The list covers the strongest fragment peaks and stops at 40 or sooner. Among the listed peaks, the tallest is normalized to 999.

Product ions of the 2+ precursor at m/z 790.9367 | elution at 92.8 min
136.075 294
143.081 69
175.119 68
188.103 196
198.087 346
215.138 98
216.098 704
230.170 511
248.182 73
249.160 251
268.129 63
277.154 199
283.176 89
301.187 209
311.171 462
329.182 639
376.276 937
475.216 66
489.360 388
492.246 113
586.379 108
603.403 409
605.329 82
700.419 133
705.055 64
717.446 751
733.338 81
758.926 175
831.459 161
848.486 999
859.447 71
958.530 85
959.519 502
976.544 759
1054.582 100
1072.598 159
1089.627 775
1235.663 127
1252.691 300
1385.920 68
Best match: NTLYLQMNNLK(tmt) [99%]
Modifications: a TMT 6/10/11-plex tag on K11
Mass error: -0.4 ppm
Backbone bonds with an ion: 9 of 10
Precursor neutral mass: 1579.859 Da
Residues whose order the peaks leave open: N1-T2
Peak assignments: 136.08: imm Y, 188.10: a2, 198.09: b2-H2O, 215.14: int TL, 216.10: b2, 230.17: intact tag, 249.16: int LY-CO, 277.15: int LY, 301.19: a3, 311.17: b3-H2O, 329.18: b3, 376.28: y1, 475.22: b4-NH3, 489.36: y2, 492.25: b4, 586.38: y3-NH3, 603.40: y3, 605.33: b5, 700.42: y4-NH3, 717.45: y4, 831.46: y5-NH3, 848.49: y5, 959.52: y6-NH3, 976.54: y6, 1072.60: y7-NH3, 1089.63: y7, 1235.66: y8-NH3, 1252.69: y8

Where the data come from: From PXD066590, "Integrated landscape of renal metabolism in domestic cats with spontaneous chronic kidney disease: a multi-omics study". Sample: Felis catus. Conditions of this sample: material: kidney medulla. Proteins were digested with trypsin. MS instrument: Orbitrap Fusion Lumos.